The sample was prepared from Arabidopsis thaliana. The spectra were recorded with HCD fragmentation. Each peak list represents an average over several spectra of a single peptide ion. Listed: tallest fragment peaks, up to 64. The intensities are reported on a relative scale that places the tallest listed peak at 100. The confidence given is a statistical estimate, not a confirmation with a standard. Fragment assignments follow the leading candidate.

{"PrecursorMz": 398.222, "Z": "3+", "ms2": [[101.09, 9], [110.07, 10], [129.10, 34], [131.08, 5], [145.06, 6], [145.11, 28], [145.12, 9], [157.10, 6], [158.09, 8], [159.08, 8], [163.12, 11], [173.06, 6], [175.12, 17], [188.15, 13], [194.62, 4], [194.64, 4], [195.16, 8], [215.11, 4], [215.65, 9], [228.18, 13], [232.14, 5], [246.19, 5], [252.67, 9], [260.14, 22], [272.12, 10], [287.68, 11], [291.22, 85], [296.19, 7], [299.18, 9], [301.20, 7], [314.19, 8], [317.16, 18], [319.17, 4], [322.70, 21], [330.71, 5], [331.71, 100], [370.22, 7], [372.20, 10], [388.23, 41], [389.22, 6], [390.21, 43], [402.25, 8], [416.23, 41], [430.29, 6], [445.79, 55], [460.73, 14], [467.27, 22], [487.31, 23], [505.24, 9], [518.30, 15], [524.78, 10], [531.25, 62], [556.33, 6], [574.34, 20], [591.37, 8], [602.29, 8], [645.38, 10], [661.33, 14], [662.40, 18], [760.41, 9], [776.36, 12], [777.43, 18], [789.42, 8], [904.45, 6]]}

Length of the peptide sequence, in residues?
9 residues long.

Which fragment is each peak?
291.22 y1 | 252.67 y3 2+ | 591.37 y4 | 296.19 y4 2+ | 662.40 y5 | 331.71 y5 2+ | 777.43 y6 | 467.27 y8 2+ | 260.14 b1 | 317.16 b2 | 416.23 b3 | 531.25 b4 | 602.29 b5 | 430.29 y2-NH3 | 215.65 y2-NH3 2+ | 487.31 y3-NH3 | 574.34 y4-NH3 | 645.38 y5-NH3 | 322.70 y5-H2O 2+ | 760.41 y6-NH3 | 232.14 a1 | 388.23 a3 | 129.10 int. GV-CO | 131.08 int. AS-CO | 145.06 int. SG | 157.10 int. GV | 159.08 int. AS | 272.12 int. GVD | 372.20 int. ASGR | 145.11 tag ion

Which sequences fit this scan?
[+144.1021]-DGVDASGRK[+144.1021]
Reliability: 99%

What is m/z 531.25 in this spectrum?
Peak m/z 531.25 -> b4: the first 4 residues (DGVD), charge 1+.

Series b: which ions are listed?
b1, b2, b3, b4 and b5.

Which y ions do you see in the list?
y1, y3, y4, y5, y6 and y8.

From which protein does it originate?
Photosystem II 10 kDa polypeptide, chloroplastic (PSBR, P27202), residues 63 to 71.